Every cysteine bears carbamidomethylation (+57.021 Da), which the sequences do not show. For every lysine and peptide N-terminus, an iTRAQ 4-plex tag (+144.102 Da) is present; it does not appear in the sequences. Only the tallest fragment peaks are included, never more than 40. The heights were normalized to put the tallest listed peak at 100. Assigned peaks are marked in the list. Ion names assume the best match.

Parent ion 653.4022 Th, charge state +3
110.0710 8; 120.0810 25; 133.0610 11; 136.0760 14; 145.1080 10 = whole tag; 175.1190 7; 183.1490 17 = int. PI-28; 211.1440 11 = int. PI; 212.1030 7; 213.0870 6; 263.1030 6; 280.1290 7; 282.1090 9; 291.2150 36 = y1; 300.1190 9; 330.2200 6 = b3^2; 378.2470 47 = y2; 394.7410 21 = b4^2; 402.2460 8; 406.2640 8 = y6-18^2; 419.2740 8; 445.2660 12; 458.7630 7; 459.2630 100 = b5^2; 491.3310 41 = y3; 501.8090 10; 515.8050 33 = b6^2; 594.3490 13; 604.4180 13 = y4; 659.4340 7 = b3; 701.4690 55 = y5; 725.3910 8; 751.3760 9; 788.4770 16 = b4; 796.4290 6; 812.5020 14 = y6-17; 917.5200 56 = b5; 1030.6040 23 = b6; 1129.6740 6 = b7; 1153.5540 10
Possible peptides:
1. KELEEIVQPIISK: 0.99
Calculated mass: 1957.1825 Da | Precursor mass error: +1.2 ppm | Intensity explained: 72% | Cleavages seen: 10 of 12 | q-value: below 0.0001 | Protein match: Endoplasmic reticulum chaperone BiP (Hspa5, P20029) | Residues: 622-634 | Organism: Mus musculus | Measured neutral mass: 1957.185 Da

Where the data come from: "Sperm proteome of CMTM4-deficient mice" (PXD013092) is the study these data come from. Sample source (organism): Mus musculus. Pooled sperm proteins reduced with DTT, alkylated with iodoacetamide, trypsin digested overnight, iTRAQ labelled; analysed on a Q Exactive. Experimental condition: material: sperm; itraq mix: Cmtm4 knockout and wild type. Digestion protease: trypsin. Spectra were acquired on Q Exactive.